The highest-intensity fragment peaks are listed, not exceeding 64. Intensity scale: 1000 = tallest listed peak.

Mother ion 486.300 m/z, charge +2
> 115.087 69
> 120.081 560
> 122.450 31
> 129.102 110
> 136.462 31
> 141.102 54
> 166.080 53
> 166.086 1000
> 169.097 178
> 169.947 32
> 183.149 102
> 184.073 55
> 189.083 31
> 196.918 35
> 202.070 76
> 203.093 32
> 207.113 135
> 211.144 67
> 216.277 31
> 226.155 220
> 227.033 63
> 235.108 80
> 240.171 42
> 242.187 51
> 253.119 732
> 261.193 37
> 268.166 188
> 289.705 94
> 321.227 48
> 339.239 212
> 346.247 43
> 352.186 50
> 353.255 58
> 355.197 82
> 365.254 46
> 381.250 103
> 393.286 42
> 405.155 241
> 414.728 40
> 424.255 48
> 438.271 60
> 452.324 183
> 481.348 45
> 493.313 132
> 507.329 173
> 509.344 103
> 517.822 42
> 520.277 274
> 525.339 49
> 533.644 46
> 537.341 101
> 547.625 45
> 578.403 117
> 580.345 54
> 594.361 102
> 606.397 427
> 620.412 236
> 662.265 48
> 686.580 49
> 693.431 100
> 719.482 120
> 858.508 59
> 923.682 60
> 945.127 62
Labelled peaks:
166.086 y1+ +F
253.119 y2+ +S
352.186 y3+ +V
520.277 y5+ +PA
858.508 y8+ +PKL
211.144 b2+ +IP
339.239 b3+ +K
452.324 b4+ +L
620.412 b6+ +PA
719.482 b7+ +V
235.108 y2-H2O+
321.227 b3-H2O+
183.149 a2+
141.102 int(PA-CO)
169.097 int(PA)
226.155 int(PK)
242.187 int(KL)
268.166 int(PAV)
355.197 int(PAVS)
381.250 int(LPAV)
507.329 int(PKLPA)
606.397 int(PKLPAV)
120.081 imm. F
Best hit: IPKLPAVSF, probability 0.99
Elemental formula: C48H78N10O11
Monoisotopic mass: 970.5852 Da
Explained intensity: 66%
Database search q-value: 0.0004
From protein: Napsin-A (NAPSA, O96009)
Residues: 320-328
Taxon: Homo sapiens
Neutral mass: 970.585 Da
Order taken from the database: P5-A6

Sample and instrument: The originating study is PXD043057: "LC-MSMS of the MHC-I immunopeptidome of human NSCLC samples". In terms of species, the sample is from Homo sapiens. Conditions of this sample: material: lung tumor tissue; clinical group: non-small cell lung carcinoma; extract: MHC class I immunoprecipitation (W6/32), eluted peptides. The samples were not digested with a protease. Data were collected on orbitrap.